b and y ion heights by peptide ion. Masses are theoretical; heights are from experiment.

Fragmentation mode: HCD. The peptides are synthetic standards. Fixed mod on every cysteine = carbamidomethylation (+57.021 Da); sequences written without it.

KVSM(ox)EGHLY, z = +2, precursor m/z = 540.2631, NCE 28
[
182.081;298 <y1>
228.171;105 <b2>
295.165;311 <y2>
393.184;999 <b7(2+)>
432.224;24 <y3>
449.726;845 <b8(2+)>
462.238;23 <b4>
489.246;71 <y4>
591.281;44 <b5>
618.288;22 <y5>
648.302;56 <b6>
765.324;43 <y6>
785.361;684 <b7>
852.356;527 <y7>
898.445;84 <b8>
951.424;223 <y8>
]

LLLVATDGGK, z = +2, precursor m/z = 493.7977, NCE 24
[
147.113;70 <y1>
227.175;631 <b2>
261.156;45 <y3>
340.259;237 <b3>
376.183;37 <y4>
380.714;105 <y8(2+)>
437.256;32 <y9(2+)>
439.328;56 <b4>
477.230;81 <y5>
548.267;459 <y6>
647.336;492 <y7>
760.420;999 <y8>
873.504;89 <y9>
]

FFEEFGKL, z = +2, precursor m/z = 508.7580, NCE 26
[
132.102;44 <y1>
260.197;52 <y2>
295.144;333 <b2>
317.218;95 <y3>
424.187;72 <b3>
435.224;58 <y7(2+)>
443.211;6 <b7(2+)>
464.287;155 <y4>
553.229;59 <b4>
593.329;205 <y5>
700.298;19 <b5>
722.372;999 <y6>
757.319;16 <b6>
869.440;382 <y7>
885.414;22 <b7>
]

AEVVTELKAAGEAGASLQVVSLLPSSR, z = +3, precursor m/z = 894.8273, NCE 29
[
175.119;168 <y1>
201.087;100 <b2>
300.155;204 <b3>
399.224;114 <b4>
446.236;999 <y4>
500.271;44 <b5>
559.320;442 <y5>
599.819;72 <b12(2+)>
629.314;73 <b6>
635.338;66 <b13(2+)>
663.849;84 <b14(2+)>
672.404;175 <y6>
699.367;127 <b15(2+)>
742.398;145 <b7>
742.883;80 <b16(2+)>
759.436;474 <y7>
858.504;696 <y8>
863.455;210 <b18(2+)>
871.476;78 <y18(2+)>
912.989;174 <b19(2+)>
941.530;88 <b9>
957.573;308 <y9>
1012.567;194 <b10>
1085.631;240 <y10>
1269.668;96 <b13>
1397.727;83 <b15>
]